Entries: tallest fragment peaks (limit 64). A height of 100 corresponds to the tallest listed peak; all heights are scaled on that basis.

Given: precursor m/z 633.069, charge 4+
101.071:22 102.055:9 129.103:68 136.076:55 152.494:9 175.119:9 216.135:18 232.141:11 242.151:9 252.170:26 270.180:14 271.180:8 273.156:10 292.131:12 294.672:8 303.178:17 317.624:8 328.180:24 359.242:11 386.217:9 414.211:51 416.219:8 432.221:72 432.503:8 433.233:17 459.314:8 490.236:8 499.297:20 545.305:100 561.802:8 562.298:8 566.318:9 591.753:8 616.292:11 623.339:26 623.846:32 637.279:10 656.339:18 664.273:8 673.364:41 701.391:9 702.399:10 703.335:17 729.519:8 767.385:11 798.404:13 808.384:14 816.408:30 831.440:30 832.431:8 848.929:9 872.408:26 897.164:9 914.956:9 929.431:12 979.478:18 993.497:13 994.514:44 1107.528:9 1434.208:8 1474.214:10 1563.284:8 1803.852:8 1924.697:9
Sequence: SKAEAESLYQSKYEELQIT[+27.9949]AGR [highly likely]
Modifications: formylation on T19
Chemical formula: C109H173N29O40
Monoisotopic mass: 2528.2395 Da
Bond coverage: 14 of 21
Protein: Keratin, type II cytoskeletal 1 (KRT1, P04264)
Position in protein: 365-386
Species: Homo sapiens
Precursor neutral mass: 2528.247 Da
Interpreted peaks: 545.305 is y5 | 432.221 is y4 | 136.076 is immonium Y | 414.211 is y4-H2O | 673.364 is y6 | 816.408 is b8 | 872.408 is b15++ | 328.180 is y6-H2O++ | 101.071 is immonium Q | 979.478 is b9 | 656.339 is y6-NH3 | 216.135 is b2 | 303.178 is y3 | 703.335 is b7 | 798.404 is b8-H2O | 292.131 is internal YQ | 616.292 is b6 | 232.141 is y2 | 767.385 is y13-NH3++ | 273.156 is y5++ | 242.151 is internal LQ | 1107.528 is b10 | 175.119 is y1 | 102.055 is immonium E | 416.219 is b4 | 490.236 is b9++

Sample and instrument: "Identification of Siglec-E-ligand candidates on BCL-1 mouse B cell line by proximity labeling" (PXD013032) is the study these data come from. The analysed material came from Mus musculus. Sample conditions: strain: BCL-1; material: B cell line cells; treatment: Siglec-E-Fc bait; extract: streptavidin-enriched biotinylated proteins; fraction: gel area 5. The proteins underwent trypsin digestion. Instrument and fragmentation method: Orbitrap Fusion, HCD.